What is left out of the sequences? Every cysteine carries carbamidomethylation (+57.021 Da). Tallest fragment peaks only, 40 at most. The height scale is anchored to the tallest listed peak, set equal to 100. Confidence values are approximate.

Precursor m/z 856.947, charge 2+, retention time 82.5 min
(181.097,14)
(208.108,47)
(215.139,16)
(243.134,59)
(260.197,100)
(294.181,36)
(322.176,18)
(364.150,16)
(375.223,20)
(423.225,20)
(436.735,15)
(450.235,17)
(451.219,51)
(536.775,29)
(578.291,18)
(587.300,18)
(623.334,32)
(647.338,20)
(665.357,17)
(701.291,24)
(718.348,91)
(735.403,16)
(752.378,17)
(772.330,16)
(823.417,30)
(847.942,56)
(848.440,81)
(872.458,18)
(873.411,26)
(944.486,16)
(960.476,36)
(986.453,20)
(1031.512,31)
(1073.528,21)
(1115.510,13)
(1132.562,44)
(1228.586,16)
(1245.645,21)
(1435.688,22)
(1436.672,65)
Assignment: QPLELTAHAETFDIK - high, 99%
Elemental formula: C77H121N19O25
Calculated mass: 1711.8781 Da
Protein's organism: Cupriavidus metallidurans
Neutral mass: 1711.879 Da
Stretches of unproven order: Q1-E4, T11-F12, I14-K15
Marked peaks: 260.197 y2+; 375.223 y3+; 623.334 y5+; 752.378 y6+; 823.417 y7+; 960.476 y8+; 1031.512 y9+; 1132.562 y10+; 1245.645 y11+; 208.108 b2-H2O+; 322.176 b3-NH3+; 450.235 b4-H2O+; 451.219 b4-NH3+; 735.403 b7-H2O+; 872.458 b8-H2O+; 436.735 b8-H2O++; 944.486 b9-NH3+; 1073.528 b10-NH3+; 536.775 b10-H2O++; 587.300 b11-H2O++; 1435.688 b13-H2O+; 1436.672 b13-NH3+; 718.348 b13-H2O++; 847.942 p-H2O++; 215.139 internal LT; 243.134 internal LE; 364.150 internal TFD; 848.440 p-H2O++ iso1

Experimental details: Sample from Cupriavidus metallidurans CH34. Cupriavidus metallidurans CH34 and its plasmid-free derivative AE104 were challenged with a toxic metal mix or starved of metals with EDTA and compared with untreated controls. Label-free bottom-up proteomics measured the proteome changes after 3 hours (1.5 cell duplications), in soluble and membrane fractions. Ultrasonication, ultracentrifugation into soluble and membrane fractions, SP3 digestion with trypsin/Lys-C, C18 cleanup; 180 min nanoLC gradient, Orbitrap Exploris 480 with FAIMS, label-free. Sample details: medium: Tris-buffered mineral salt medium with sodium gluconate. The digesting enzyme was trypsin. Note that the data were acquired on Orbitrap Exploris 480 with HCD fragmentation.